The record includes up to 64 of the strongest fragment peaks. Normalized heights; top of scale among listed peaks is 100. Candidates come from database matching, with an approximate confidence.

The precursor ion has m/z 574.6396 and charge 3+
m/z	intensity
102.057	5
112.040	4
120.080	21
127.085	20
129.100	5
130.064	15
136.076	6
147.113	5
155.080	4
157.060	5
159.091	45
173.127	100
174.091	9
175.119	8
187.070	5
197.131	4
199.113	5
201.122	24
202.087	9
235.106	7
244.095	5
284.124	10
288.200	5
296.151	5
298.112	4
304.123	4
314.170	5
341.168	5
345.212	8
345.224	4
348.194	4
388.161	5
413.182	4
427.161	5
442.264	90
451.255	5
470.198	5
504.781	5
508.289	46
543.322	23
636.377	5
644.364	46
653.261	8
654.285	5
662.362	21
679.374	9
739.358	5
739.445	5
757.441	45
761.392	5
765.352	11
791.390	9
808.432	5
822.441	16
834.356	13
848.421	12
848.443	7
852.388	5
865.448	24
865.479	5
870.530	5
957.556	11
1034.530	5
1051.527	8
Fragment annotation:
y1+: 147.113
y3+: 345.212
y4+: 442.264
y5+: 543.322
y6+: 644.364
y7+: 757.441
y8+: 870.530
y9+: 957.556
y14++: 761.392
b2+: 201.122
b3+: 348.194
b7+: 765.352
b8+: 852.388
y6-NH3++: 314.170
y7-H2O+: 739.445
b8-H2O+: 834.356
a2+: 173.127
internal-FS: 235.106
internal-DQ: 244.095
F immonium: 120.080
Possible identities:
- SIFSSDQSLLTTPPTK [almost certain]
Explained intensity: 52%; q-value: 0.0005; Measured neutral mass: 1720.897 Da; Order not shown by the fragments: S1-I2, S4-Q7, P14-T15

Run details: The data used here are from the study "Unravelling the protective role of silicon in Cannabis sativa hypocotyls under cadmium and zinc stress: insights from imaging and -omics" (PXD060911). The sample is from Cannabis sativa. About 50 mg hypocotyl lysed (PreOmics iST), homogenized, sequentially extracted into 3 cell wall protein fractions, Bradford quantified, 50 µg digested (iST); nanoLC (Eksigent NanoLC-425) coupled to TripleTOF 6600+. Recorded for this sample: material: hypocotyl; treatment: cadmium + silicon. Enzymatic digestion was performed using trypsin. Note that the data were acquired on TripleTOF 6600 with CID fragmentation.